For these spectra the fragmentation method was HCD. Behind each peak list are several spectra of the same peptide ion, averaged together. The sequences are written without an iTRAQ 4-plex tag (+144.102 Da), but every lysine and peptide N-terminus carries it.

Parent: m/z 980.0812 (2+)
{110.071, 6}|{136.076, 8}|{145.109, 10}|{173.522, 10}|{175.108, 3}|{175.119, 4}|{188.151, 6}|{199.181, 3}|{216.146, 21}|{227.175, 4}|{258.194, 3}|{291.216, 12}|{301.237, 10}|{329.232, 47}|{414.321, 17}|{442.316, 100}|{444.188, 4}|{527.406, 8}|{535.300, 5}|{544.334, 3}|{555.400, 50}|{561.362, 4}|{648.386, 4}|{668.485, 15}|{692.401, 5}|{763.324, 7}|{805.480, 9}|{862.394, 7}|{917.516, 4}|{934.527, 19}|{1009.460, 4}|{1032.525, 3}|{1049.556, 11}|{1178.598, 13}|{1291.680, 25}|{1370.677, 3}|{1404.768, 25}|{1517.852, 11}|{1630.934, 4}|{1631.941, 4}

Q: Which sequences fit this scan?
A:
1. AILIIIEDELMNRK | 0.99

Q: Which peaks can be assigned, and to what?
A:
b3 442.316
b4 555.400
b2 329.232
y10 1404.768
y9 1291.680
b1 216.146
y6 934.527
a3 414.321
b5 668.485
y8 1178.598
y1 291.216
y11 1517.852
y7 1049.556
whole tag 145.109
a2 301.237
y5 805.480
a4 527.406
a1 188.151
y4 692.401
y12 iso1 1631.941
internal-IL 227.175
y12 1630.934
y3 561.362
y7-NH3 1032.525
y3-NH3 544.334
internal-IL-CO 199.181

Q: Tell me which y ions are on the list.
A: y1, y3, y4, y5, y6, y7, y8, y9, y10, y11 and y12.

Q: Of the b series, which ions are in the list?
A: b1, b2, b3, b4 and b5.